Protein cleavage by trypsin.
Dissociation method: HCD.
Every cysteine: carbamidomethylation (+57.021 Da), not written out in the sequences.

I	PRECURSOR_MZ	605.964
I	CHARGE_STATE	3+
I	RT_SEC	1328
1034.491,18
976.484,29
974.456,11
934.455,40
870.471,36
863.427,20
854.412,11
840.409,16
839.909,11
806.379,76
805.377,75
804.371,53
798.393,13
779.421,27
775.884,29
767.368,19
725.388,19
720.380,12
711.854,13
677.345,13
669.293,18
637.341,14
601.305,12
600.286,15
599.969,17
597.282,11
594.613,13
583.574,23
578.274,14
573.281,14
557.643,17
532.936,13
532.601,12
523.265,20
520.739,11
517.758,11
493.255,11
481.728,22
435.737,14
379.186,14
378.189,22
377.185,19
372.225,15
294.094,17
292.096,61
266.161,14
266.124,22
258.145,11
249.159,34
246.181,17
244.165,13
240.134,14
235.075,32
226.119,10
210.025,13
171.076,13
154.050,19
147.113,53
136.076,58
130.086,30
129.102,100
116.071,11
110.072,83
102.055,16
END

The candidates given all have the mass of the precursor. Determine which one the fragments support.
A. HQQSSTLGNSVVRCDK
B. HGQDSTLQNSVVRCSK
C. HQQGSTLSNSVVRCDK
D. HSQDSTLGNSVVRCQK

A = HQQSSTLGNSVVRCDK.

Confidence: 99%
Peaks accounted for: 147.113 y1; 578.274 y4; 677.345 y5; 863.427 y7; 1034.491 y9; 517.758 y9++; 711.854 y13++; 775.884 y14++; 839.909 y15++; 266.124 b2; 669.293 b6; 520.739 b10++; 129.102 y1-H2O; 130.086 y1-NH3; 767.368 y14-NH3++; 599.969 prec-H2O+++; 600.286 prec-NH3+++; 110.072 immonium H; 840.409 y15++ 13C